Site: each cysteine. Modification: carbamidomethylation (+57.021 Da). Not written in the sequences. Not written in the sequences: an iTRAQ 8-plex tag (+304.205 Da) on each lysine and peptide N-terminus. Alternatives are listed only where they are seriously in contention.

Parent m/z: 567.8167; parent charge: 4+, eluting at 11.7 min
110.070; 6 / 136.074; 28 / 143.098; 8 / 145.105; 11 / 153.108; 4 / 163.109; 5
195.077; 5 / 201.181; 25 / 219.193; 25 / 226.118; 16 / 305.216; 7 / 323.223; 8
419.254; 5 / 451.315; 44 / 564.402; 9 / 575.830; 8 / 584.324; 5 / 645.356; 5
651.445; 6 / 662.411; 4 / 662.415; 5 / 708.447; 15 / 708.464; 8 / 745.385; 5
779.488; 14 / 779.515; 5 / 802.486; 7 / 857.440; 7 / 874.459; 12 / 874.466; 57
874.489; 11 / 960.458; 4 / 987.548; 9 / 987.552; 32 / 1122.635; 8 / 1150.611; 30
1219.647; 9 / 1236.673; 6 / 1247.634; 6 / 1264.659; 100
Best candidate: NRSPDIYNPQAGSLK - 99%
Mods: only the fixed ones; Elemental formula: C85[13C]14H162N28[15N]2O30; Monoisotopic mass: 2267.2484 Da; Explained intensity: 62%; Bonds covered: 9 of 14; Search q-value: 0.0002; Neutral mass: 2267.238 Da; Order not fixed by the main ion series: R2-D5, P9-Q10, G12-S13
Peak labels:
110.070; 6 "n/a" / 136.074; 28 "immonium Y" / 143.098; 8 "n/a" / 145.105; 11 "n/a" / 153.108; 4 "n/a" / 163.109; 5 "n/a"
195.077; 5 "n/a" / 201.181; 25 "n/a" / 219.193; 25 "n/a" / 226.118; 16 "int PQ" / 305.216; 7 "n/a" / 323.223; 8 "n/a"
419.254; 5 "b1" / 451.315; 44 "y1" / 564.402; 9 "y2" / 575.830; 8 "n/a" / 584.324; 5 "n/a" / 645.356; 5 "b3-NH3"
651.445; 6 "n/a" / 662.411; 4 "n/a" / 662.415; 5 "n/a" / 708.447; 15 "n/a" / 708.464; 8 "y4" / 745.385; 5 "b10^2"
779.488; 14 "y5" / 779.515; 5 "n/a" / 802.486; 7 "n/a" / 857.440; 7 "b5-NH3" / 874.459; 12 "n/a" / 874.466; 57 "b5"
874.489; 11 "n/a" / 960.458; 4 "n/a" / 987.548; 9 "n/a" / 987.552; 32 "b6" / 1122.635; 8 "n/a" / 1150.611; 30 "b7"
1219.647; 9 "n/a" / 1236.673; 6 "n/a" / 1247.634; 6 "b8-NH3" / 1264.659; 100 "b8"

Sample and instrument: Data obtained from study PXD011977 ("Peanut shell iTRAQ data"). Organism(s): Arachis hypogaea. Recorded for this sample: run type: fraction series; material: shell; extract: high-pH reversed-phase peptide fraction; itraq channels: mixed treatment conditions. Digest: trypsin. Note that the instrument was TripleTOF 5600.